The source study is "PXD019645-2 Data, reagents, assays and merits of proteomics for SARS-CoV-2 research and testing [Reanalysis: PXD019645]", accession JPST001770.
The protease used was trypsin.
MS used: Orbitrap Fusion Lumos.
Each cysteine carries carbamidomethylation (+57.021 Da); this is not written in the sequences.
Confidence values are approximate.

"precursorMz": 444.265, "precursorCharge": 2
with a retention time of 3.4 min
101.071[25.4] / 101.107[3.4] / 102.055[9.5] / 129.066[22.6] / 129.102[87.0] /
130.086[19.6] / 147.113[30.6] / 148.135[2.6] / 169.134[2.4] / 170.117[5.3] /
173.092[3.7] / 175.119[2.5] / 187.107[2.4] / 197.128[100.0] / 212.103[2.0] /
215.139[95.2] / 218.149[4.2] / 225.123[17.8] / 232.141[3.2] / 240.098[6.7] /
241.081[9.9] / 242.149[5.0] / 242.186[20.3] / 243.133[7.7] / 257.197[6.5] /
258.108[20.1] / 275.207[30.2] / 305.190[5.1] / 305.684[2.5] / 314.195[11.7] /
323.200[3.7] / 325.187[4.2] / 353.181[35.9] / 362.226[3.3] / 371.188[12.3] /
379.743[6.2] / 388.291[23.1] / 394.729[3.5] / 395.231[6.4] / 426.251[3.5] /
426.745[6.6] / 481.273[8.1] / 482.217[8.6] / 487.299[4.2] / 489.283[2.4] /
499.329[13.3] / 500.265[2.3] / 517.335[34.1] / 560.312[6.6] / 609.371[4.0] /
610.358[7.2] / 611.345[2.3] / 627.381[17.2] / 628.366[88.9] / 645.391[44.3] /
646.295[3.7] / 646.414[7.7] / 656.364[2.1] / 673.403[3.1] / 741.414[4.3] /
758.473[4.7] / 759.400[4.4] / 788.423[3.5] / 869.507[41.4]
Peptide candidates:
- EIQELKK (confident, 99%)
Monoisotopic mass: 886.5124 Da
Share of listed intensity explained: 70%
Measured neutral mass: 886.515 Da
Interpreted peaks:
mz,ion
215.139,a2
628.366,y5-NH3
129.102,y1-H2O
645.391,y5
353.181,b3-H2O
517.335,y4
147.113,y1
275.207,y2
101.071,immonium Q
388.291,y3
242.186,internal LK
258.108,internal QE
130.086,y1-NH3
225.123,b2-H2O
627.381,y5-H2O
499.329,y4-H2O
371.188,b3
314.195,y5-H2O(2+)
102.055,a1
482.217,b4-H2O
243.133,b2
240.098,internal QE-H2O
257.197,y2-H2O
379.743,y6(2+)
242.149,internal IQ
758.473,y6
741.414,b6
323.200,y5(2+)
101.107,immonium K